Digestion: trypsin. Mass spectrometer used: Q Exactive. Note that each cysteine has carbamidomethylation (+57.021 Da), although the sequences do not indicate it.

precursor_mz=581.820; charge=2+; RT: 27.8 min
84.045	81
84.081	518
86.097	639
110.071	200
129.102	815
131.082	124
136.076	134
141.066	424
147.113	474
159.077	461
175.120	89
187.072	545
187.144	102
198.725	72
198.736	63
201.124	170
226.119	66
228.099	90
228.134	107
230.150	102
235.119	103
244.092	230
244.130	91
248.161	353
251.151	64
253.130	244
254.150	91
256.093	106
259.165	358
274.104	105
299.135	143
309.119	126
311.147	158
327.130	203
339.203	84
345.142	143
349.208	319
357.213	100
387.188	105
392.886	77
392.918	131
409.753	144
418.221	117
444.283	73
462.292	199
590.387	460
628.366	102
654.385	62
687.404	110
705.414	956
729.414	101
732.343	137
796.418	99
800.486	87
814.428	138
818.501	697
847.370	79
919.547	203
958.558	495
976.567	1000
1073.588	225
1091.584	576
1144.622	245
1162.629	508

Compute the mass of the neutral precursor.
1161.625 Da; that is (m/z − 1.00728) times 2.

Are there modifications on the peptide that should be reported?
Negative.

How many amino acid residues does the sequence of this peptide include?
It contains 11 residues.

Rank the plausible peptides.
1. ADGTLDKLTTK [99%]

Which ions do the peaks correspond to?
* 84.081 = Imm-K-NH3
* 86.097 = Imm-L/I
* 129.102 = y1-H2O
* 147.113 = y1
* 159.077 = a2
* 187.072 = b2
* 230.150 = y2-H2O
* 244.092 = b3
* 244.130 = int DK
* 248.161 = y2
* 256.093 = int DGT-H2O
* 274.104 = int DGT
* 327.130 = b4-H2O
* 345.142 = b4
* 349.208 = y3
* 357.213 = int LDK
* 387.188 = int DGTL
* 409.753 = y7 2+
* 444.283 = y4-H2O
* 462.292 = y4
* 590.387 = y5
* 687.404 = y6-H2O
* 705.414 = y6
* 796.418 = b8-H2O
* 800.486 = y7-H2O
* 814.428 = b8
* 818.501 = y7
* 919.547 = y8
* 958.558 = y9-H2O
* 976.567 = y9
* 1073.588 = y10-H2O
* 1091.584 = y10
* 1162.629 = precursor

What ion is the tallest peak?
Ion y9 is the peak at m/z 976.567: the last 9 residues (GTLDKLTTK), charge 1+.

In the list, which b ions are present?
b2, b3, b4 and b8.

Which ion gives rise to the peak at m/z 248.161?
m/z 248.161 is y2: the last 2 residues (TK), charge 1+.

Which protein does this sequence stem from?
ABC transporter, substrate-binding protein, family 3 (TPHV1_150011, A0A0B7GR98, Treponema phagedenis), residues 252 to 262.